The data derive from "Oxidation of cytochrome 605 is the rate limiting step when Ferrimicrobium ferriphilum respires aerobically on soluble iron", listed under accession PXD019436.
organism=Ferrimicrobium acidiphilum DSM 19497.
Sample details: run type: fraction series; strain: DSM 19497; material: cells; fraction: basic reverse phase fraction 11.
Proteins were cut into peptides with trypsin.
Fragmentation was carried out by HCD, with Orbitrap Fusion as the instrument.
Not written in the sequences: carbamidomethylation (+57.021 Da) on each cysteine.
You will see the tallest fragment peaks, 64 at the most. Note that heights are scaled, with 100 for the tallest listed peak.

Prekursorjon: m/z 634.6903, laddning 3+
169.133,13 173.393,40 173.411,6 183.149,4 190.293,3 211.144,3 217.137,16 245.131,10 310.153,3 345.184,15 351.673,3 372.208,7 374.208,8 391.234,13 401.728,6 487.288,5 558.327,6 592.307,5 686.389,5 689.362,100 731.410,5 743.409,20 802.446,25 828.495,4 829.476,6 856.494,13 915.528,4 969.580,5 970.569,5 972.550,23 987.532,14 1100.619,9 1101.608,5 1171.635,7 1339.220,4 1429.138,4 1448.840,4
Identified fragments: 391.23 -> y3 +PFK; 592.31 -> y5 +SN; 689.36 -> y6 +P; 345.18 -> y6++; 401.73 -> y7++ +L; 915.53 -> y8 +L; 972.55 -> y9 +G; 1171.64 -> y11 +AQ; 829.48 -> y15++; 245.13 -> b2 +LM; 731.41 -> b6; 802.45 -> b7 +A; 987.53 -> b9 +QG; 1100.62 -> b10 +L; 374.21 -> y3-NH3; 217.14 -> a2; 183.15 -> PI-CO internal; 211.14 -> PI internal; 487.29 -> PIYL internal; 558.33 -> PIYLA internal; 686.39 -> PIYLAQ internal
Possible peptides: {"LMPIYLAQGLLPSNPFK": "near certain"}
Mods: none
Formula: C91H144N20O22S
Matched intensity: 67%
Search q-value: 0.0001
Neutral mass: 1901.049 Da
Order not shown by the fragments: L1-M2, P3-L6, S13-N14, P15-K17